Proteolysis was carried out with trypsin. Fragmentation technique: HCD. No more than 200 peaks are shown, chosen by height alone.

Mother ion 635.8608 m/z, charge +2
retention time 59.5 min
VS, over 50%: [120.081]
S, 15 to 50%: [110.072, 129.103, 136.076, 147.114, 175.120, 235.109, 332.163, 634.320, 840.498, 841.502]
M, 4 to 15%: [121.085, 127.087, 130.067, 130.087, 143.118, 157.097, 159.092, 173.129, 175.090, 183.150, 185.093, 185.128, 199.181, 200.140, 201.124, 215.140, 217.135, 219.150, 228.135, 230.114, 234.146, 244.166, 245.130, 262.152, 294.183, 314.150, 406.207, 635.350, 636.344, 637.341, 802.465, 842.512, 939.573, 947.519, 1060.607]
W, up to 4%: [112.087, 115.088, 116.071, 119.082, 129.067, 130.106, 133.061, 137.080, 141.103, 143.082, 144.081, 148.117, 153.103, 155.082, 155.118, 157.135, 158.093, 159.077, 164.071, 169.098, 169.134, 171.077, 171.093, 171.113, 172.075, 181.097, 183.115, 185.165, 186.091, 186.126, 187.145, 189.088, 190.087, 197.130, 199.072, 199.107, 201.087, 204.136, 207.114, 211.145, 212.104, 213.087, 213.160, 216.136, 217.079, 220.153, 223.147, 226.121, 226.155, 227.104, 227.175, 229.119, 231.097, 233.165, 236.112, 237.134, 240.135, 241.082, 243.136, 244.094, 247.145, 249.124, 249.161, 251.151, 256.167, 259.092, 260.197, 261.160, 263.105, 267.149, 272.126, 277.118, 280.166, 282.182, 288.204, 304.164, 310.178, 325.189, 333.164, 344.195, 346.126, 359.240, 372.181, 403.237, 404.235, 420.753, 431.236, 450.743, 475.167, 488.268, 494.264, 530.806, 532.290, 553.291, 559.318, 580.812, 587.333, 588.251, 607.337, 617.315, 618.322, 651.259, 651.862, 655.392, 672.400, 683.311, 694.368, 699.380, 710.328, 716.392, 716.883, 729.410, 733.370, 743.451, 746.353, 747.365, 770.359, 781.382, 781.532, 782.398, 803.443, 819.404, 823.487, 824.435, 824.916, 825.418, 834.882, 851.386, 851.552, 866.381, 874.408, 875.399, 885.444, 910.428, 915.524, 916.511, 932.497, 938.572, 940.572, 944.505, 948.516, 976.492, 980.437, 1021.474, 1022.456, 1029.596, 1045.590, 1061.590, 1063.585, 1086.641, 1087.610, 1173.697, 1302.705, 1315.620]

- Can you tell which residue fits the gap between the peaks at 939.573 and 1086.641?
  For a gap of 147.068, the match is phenylalanine (F), with residue mass 147.068.

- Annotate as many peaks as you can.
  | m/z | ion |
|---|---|
| 112.087 | Imm-R-NH3 |
| 120.081 | Imm-F |
| 121.085 | Imm-F iso1 |
| 157.097 | a2 |
| 158.093 | y1-NH3 |
| 175.120 | y1 |
| 185.093 | b2 |
| 256.167 | internal ALA |
| 272.126 | internal AEA |
| 282.182 | internal PAL |
| 288.204 | y2 |
| 304.164 | a3 |
| 314.150 | b3-H2O |
| 332.163 | b3 |
| 333.164 | b3 iso1 |
| 359.240 | y3 |
| 403.237 | a4 |
| 420.753 | y8++ |
| 431.236 | b4 |
| 559.318 | y5 |
| 655.392 | y6-NH3 |
| 672.400 | y6 |
| 743.451 | y7 |
| 823.487 | y8-NH3 |
| 840.498 | y8 |
| 841.502 | y8 iso1 |
| 842.512 | y8 iso2 |
| 939.573 | y9 |
| 940.572 | y9 iso1 |
| 1086.641 | y10 |

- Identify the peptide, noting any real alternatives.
  SPFVPALAEALR 0.99

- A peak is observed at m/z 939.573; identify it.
  The identity of the m/z 939.573 peak is y9: the last 9 residues (VPALAEALR), charge 1+.

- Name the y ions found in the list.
  y1, y2, y3, y5, y6, y7, y8, y9 and y10.

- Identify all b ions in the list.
  b2, b3 and b4.